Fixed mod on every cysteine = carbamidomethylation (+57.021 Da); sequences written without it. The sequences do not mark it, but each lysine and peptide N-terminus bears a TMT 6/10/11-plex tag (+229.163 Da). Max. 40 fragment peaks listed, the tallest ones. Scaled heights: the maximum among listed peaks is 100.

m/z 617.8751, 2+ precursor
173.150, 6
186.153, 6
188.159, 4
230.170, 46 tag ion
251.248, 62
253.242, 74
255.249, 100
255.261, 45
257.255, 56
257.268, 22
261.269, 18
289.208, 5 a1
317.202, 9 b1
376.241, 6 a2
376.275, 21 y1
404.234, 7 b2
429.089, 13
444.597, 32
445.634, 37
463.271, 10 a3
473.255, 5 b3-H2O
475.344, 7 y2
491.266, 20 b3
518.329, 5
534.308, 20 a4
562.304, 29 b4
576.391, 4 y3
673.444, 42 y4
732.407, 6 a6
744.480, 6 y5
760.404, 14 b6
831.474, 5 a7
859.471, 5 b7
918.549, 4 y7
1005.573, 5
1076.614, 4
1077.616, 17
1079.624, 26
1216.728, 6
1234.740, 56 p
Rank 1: SSSAPTVK
Confidence: 99%
Modified residues: only the fixed ones
Calculated mass: 1233.7334 Da
Mass error: +1.8 ppm
Intensity explained: 38%
Bonds covered: 7 of 7
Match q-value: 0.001
Protein match: Methylmalonate-semialdehyde/malonate-semialdehyde dehydrogenase [acylating], mitochondrial (A0A3Q2EJU0)
Position in protein: 25-32
Protein's organism: Cyprinodon variegatus
Precursor neutral mass: 1233.736 Da

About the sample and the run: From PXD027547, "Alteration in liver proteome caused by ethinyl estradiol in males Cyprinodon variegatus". Taxon: Cyprinodon variegatus. Conditions of this sample: run type: fraction series; material: liver; sex: male; TMT mix: 5 ethinyl estradiol 100 ng/L pools and 5 solvent control (DMSO) pools; time: 7 days exposure. The protease used was trypsin. The mass spectrometer was LTQ Orbitrap Elite.